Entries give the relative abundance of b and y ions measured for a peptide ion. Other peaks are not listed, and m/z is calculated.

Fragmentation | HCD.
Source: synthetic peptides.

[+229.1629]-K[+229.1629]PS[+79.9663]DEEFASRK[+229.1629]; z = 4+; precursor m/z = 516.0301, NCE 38
266.692 20 y2++
294.218 999 b1++
310.208 20 y3++
342.744 20 b2++
345.727 40 y4++
376.276 340 y1
419.261 669 y5++
426.243 10 b3++
483.782 280 y6++
548.303 629 y7++
587.428 90 b1
605.817 180 y8++
612.799 120 b6++
686.333 40 b7++

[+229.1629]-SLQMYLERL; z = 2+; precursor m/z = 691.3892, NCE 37
132.102 50 y1
288.203 440 y2
317.202 509 b1
412.720 20 y6++
417.246 100 y3
430.286 310 b2
558.345 829 b3
625.842 240 b8++
689.385 999 b4
693.393 110 y5
824.433 250 y6
852.449 719 b5
952.492 230 y7
965.533 270 b6
1065.576 180 y8
1094.575 270 b7

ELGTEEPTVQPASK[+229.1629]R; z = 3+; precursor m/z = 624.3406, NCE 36
175.119 220 y1
243.134 40 b2
300.155 10 b3
394.253 110 y5++
458.282 70 y6++
507.816 40 y7++
558.340 70 y8++
606.867 999 y9++
671.388 210 y10++
735.909 140 y11++
786.433 80 y12++
787.499 170 y5
814.944 240 y13++
915.557 40 y6
1115.673 30 y8

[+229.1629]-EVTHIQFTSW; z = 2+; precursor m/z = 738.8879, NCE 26
205.097 57 y1
292.129 143 y2
393.177 57 y3
405.240 143 b5++
458.281 29 b2
469.269 999 b6++
540.245 114 y4
542.803 856 b7++
559.329 86 b3
593.327 685 b8++
636.843 457 b9++
668.304 114 y5
696.388 400 b4
809.472 514 b5
937.530 285 b6
1084.599 86 b7